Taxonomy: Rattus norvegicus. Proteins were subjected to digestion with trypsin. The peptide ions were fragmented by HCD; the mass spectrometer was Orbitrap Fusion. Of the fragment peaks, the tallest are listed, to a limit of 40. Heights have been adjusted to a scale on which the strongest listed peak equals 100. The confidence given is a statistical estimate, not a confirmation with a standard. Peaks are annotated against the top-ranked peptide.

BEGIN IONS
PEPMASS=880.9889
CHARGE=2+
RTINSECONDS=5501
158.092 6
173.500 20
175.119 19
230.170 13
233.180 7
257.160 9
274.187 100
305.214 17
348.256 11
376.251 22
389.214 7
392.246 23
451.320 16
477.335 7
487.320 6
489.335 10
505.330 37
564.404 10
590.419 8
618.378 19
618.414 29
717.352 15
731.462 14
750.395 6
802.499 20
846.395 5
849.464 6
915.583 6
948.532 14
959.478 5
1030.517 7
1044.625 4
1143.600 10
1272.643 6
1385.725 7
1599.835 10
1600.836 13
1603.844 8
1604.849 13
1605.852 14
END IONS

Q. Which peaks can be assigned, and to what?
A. {"158.092": "y1-NH3", "175.119": "y1", "257.160": "y2-NH3", "274.187": "y2", "305.214": "whole tag", "348.256": "a1", "376.251": "b1", "389.214": "y3", "489.335": "b2", "618.378": "b3", "717.352": "y7", "731.462": "b4", "802.499": "b5", "846.395": "y8", "915.583": "b6", "959.478": "y9", "1030.517": "y10", "1044.625": "b7", "1143.600": "y11", "1272.643": "y12", "1385.725": "y13"}

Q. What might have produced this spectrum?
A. [+304.2071]-ALELAIEAGAEDVR [almost certain]

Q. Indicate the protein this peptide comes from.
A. Translational activator of cytochrome c oxidase 1 (Taco1, B2RYT9), residues 203 to 216.